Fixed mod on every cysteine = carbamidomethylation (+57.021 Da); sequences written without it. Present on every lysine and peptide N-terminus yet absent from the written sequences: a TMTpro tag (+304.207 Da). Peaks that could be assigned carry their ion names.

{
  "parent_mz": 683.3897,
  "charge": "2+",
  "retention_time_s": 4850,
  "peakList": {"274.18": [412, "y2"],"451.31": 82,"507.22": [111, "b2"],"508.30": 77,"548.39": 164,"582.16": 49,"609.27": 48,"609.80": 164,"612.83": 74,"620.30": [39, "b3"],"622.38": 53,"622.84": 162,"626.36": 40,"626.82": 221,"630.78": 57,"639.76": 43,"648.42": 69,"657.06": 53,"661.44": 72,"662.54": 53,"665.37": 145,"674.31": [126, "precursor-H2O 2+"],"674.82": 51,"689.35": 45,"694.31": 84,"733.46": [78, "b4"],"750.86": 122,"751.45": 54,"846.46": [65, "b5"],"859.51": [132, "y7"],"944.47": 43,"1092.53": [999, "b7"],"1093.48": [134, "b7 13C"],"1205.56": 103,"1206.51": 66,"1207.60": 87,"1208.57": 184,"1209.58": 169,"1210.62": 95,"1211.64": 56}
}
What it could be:
1. SDLILMDVR 0.99
Mods: only the fixed ones | Matched intensity: 43% | Bond coverage: 5 of 8 | From protein: DNA-binding response regulator, LuxR family (KY5_4856, A0A291QEG1) | Measured neutral mass: 1364.765 Da | Order taken from the database: S1-D2, M6-D7, V8-R9

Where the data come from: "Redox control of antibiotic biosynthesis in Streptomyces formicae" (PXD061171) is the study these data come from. The sample was sourced from Streptomyces formicae. Experimental condition: material: whole-cell biomass; medium: SFM agar; time: 5 days growth. Enzyme: trypsin. Precursors were fragmented using CID; instrument: Orbitrap Eclipse. The fragment scans are low resolution (about ±0.5 m/z).